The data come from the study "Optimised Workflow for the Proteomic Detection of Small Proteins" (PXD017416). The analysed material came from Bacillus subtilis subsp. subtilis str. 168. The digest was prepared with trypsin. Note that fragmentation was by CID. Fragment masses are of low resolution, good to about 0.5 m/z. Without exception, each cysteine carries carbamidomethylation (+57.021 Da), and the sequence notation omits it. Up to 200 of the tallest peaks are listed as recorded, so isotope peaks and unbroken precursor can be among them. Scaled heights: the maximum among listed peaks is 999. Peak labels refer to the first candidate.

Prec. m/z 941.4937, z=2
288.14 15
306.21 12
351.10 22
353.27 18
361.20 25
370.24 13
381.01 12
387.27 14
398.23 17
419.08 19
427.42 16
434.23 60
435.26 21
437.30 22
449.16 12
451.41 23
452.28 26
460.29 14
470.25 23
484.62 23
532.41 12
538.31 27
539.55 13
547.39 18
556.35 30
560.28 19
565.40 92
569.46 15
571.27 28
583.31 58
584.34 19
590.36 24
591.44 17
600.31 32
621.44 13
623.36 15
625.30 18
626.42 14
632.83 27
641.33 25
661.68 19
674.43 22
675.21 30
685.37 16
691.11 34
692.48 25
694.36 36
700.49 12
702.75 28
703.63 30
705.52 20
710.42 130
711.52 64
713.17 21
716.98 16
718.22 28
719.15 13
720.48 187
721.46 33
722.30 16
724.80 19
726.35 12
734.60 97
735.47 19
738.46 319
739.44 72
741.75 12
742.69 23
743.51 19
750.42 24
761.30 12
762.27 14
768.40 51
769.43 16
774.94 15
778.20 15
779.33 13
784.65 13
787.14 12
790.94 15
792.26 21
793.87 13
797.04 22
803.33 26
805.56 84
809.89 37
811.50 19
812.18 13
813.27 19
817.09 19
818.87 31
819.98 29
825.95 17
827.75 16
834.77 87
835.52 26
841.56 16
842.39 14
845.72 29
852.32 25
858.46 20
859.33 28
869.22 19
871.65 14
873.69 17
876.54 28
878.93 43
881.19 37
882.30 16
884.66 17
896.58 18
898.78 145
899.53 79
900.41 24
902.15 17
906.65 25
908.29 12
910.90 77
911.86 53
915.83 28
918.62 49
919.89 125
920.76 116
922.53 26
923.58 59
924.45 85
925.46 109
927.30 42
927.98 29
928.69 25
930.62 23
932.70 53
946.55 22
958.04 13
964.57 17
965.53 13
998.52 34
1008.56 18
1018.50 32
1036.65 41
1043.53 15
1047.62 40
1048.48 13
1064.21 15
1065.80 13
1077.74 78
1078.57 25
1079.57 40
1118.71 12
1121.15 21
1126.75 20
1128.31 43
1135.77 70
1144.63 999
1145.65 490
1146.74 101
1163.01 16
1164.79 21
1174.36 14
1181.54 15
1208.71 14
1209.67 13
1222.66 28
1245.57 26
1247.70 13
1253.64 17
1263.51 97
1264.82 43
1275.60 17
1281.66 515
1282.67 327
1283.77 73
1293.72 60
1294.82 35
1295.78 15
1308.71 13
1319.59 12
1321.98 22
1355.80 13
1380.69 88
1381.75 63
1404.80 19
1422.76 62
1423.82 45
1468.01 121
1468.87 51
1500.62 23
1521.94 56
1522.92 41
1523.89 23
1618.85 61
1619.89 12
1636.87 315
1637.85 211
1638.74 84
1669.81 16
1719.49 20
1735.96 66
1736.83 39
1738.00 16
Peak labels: 361.20 is y3, 805.56 is y7, 918.62 is y8, 1047.62 is y9, 1144.63 is y10, 1281.66 is y11, 1380.69 is y12, 734.60 is y13++, 834.77 is y15++, 738.46 is b7, 835.52 is b8, 1077.74 is b10, 1164.79 is b11, 1293.72 is b12, 1422.76 is b13, 1521.94 is b14, 1636.87 is b15, 1735.96 is b16, 583.31 is b6-H2O, 720.48 is b7-H2O, 946.55 is b9-H2O, 1618.85 is b15-H2O, 710.42 is a7, 584.34 is b6-H2O 13C, 739.44 is b7 13C, 1048.48 is y9 13C, 1078.57 is b10 13C, 1145.65 is y10 13C, 1282.67 is y11 13C, 1294.82 is b12 13C, 1381.75 is y12 13C, 1423.82 is b13 13C, 1522.92 is b14 13C, 1619.89 is b15-H2O 13C, 1637.85 is b15 13C, 1736.83 is b16 13C
Peptide: LTSISVHPELSEEVDVK, 99%
Molecular formula: C82H136N20O30
Precursor error: -0.1 ppm
Intensity explained: 51%
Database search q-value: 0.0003
Species: Bacillus subtilis
Precursor neutral mass: 1880.973 Da